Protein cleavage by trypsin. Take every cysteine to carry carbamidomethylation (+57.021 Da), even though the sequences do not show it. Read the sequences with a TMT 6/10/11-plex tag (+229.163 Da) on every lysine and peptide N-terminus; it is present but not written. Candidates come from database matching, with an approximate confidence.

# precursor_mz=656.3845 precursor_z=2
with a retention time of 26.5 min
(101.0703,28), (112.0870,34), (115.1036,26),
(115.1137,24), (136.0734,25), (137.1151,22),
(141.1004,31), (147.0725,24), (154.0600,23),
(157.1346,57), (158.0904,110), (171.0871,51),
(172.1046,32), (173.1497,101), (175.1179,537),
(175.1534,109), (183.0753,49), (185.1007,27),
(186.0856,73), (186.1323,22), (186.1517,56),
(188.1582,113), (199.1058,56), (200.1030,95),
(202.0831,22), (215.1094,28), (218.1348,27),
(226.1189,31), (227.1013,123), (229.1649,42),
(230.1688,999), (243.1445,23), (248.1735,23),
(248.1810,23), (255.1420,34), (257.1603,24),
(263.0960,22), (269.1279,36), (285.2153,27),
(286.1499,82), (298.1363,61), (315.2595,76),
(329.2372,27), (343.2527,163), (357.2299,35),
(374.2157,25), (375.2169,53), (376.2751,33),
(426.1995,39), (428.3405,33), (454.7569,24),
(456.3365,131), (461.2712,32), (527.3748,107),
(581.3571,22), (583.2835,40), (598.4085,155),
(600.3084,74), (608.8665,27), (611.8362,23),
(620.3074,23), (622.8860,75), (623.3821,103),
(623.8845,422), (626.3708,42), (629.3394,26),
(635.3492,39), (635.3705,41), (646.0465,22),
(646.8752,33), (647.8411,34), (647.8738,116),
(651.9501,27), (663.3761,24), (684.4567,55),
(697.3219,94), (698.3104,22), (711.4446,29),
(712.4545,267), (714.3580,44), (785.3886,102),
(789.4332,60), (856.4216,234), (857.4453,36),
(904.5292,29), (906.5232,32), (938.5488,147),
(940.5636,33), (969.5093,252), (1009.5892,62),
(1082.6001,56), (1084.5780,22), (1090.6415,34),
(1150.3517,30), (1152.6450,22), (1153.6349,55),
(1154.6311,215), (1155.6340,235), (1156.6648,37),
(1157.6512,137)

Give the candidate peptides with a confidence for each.
LLAANPEAQR, 99%

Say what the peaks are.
{"y1": 175.1179, "y3": 374.2157, "y5": 600.3084, "y6": 714.3580, "y7": 785.3886, "y8": 856.4216, "y9": 969.5093, "b1": 343.2527, "b2": 456.3365, "b3": 527.3748, "b4": 598.4085, "b5": 712.4545, "b7": 938.5488, "b8": 1009.5892, "y1-17": 158.0904, "y2-17": 286.1499, "y5-17": 583.2835, "y6-17": 697.3219, "a1": 315.2595, "a2": 428.3405, "a5": 684.4567, "precursor-17(2+)": 647.8738, "int(PEAQ)": 426.1995, "immonium Q": 101.0703, "immonium R-17": 112.0870, "whole tag": 230.1688}

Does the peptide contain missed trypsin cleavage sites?
There are none.

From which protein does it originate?
Cytochrome P450 (HaLaN_24764, A0A699ZZ59, Haematococcus lacustris), residues 109 to 118 (other genes whose proteins hold it: 4).

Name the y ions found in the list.
y1, y3, y5, y6, y7, y8 and y9.

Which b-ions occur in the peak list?
b1, b2, b3, b4, b5, b7 and b8.